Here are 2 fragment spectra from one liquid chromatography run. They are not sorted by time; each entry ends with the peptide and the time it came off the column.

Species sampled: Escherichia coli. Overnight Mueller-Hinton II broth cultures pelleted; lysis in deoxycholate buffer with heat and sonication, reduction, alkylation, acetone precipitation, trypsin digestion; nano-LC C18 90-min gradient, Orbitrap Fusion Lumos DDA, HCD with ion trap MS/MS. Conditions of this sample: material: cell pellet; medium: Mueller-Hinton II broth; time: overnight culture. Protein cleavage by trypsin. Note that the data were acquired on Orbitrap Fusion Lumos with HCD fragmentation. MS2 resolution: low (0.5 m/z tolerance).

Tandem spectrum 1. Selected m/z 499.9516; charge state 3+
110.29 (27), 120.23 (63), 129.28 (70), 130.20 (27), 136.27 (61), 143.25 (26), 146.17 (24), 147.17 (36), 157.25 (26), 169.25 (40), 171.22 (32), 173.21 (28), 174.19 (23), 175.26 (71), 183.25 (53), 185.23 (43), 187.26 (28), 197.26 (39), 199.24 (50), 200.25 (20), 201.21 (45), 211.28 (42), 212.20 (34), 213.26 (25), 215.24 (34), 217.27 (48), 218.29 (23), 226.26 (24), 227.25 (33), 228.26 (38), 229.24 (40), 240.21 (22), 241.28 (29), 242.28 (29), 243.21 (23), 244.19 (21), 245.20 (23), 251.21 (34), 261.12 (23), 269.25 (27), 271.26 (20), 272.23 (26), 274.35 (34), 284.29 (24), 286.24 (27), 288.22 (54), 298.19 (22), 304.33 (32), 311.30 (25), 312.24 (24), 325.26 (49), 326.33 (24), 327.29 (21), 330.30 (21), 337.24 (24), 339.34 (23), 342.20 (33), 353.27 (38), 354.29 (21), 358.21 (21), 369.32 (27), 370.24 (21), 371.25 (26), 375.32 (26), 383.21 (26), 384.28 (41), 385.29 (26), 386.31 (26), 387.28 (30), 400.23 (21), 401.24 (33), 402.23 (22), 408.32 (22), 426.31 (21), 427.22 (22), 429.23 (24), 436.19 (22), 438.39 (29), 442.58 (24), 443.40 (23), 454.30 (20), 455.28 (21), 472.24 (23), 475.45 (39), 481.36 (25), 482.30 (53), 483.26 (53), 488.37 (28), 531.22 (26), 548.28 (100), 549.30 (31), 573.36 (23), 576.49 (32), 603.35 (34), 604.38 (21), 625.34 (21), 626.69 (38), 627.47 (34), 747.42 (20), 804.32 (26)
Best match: VQPINTALIPNW(+3.99)K [90%]
What each peak is:
m/z 147.17: y_1
m/z 228.26: b_2
m/z 325.26: b_3
m/z 337.24: y_2
m/z 438.39: b_4
m/z 548.28: y_4
m/z 549.30: y_4+i
Eluted at 50.1 min

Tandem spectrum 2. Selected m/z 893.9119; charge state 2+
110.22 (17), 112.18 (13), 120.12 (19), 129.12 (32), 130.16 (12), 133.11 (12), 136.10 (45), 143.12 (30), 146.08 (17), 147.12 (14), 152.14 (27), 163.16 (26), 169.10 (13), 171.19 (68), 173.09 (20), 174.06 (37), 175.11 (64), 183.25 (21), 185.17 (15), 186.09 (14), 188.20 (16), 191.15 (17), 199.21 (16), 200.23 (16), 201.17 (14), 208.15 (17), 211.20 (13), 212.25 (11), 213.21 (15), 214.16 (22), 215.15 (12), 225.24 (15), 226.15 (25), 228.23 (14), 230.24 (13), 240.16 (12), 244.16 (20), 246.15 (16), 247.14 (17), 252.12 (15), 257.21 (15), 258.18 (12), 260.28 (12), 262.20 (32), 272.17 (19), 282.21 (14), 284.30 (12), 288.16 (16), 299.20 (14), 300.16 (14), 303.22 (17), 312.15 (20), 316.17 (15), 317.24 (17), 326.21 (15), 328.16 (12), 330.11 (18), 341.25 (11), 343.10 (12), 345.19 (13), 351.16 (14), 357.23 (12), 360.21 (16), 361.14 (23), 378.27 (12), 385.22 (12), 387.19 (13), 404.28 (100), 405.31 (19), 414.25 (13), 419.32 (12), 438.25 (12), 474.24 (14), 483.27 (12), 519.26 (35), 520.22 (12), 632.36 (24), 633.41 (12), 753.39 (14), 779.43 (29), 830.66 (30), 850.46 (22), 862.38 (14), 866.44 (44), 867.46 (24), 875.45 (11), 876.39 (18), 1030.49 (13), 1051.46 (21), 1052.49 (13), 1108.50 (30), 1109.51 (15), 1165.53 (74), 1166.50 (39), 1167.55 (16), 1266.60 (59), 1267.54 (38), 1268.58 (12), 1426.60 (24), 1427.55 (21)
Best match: VAW(+3.99)C(+57.02)TGGGQSFIDSAAR [90%]
What each peak is:
m/z 120.12: Imm-F
m/z 143.12: a_2
m/z 171.19: b_2
m/z 175.11: y_1
m/z 246.15: y_2
m/z 299.20: y_3-H2O
m/z 317.24: y_3
m/z 343.10: b_3-H2O
m/z 361.14: b_3
m/z 387.19: y_4-NH3
m/z 404.28: y_4
m/z 405.31: y_4+i
m/z 519.26: y_5
m/z 520.22: y_5+i
m/z 632.36: y_6
m/z 633.41: y_6+i
m/z 779.43: y_7
m/z 866.44: y_8
m/z 867.46: y_8+i
m/z 1051.46: y_10
m/z 1052.49: y_10+i
m/z 1108.50: y_11
m/z 1109.51: y_11+i
m/z 1165.53: y_12
m/z 1166.50: y_12+i
m/z 1266.60: y_13
m/z 1267.54: y_13+i
m/z 1426.60: y_14
m/z 1427.55: y_14+i
Eluted at 39.8 min